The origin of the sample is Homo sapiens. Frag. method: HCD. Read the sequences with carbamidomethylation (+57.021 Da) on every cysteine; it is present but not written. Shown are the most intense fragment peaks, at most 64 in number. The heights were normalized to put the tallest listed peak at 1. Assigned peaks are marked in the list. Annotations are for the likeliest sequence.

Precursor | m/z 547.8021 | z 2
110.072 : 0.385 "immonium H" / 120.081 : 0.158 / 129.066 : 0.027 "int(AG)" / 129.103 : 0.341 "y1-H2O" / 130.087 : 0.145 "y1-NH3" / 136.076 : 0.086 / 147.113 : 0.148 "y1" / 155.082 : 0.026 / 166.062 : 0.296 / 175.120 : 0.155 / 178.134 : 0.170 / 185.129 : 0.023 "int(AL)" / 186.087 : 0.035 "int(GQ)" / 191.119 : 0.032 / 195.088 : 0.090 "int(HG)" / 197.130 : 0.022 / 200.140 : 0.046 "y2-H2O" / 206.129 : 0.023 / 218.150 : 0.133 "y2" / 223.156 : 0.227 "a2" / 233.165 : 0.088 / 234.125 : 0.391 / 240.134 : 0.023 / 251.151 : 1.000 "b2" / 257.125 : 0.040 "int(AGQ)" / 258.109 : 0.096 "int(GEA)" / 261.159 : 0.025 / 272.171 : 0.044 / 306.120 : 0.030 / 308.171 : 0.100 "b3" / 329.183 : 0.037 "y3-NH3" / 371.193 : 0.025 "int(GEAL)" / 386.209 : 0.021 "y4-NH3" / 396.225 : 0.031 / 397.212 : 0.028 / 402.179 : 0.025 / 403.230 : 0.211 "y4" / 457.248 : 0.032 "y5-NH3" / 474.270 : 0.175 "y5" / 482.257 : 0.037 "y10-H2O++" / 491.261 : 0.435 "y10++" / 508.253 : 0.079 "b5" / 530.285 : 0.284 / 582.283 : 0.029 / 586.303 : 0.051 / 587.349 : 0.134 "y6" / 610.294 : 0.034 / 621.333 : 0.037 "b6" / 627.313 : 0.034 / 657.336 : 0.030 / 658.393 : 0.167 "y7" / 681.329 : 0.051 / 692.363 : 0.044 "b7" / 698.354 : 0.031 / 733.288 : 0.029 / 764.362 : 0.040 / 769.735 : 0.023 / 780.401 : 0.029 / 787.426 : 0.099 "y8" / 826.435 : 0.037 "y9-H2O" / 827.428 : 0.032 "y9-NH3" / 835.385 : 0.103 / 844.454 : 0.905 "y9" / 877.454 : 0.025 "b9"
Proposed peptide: LHGEALAGQAK
Probability: 99%
Calculated mass: 1093.5880 Da
Mass error: +1.5 ppm
Share of listed intensity explained: 69%
Cleavages seen: 9 of 10
Source protein: Adenylyltransferase and sulfurtransferase MOCS3 (MOCS3, O95396)
Protein positions: 127-137
Taxon: Homo sapiens
Neutral mass: 1093.590 Da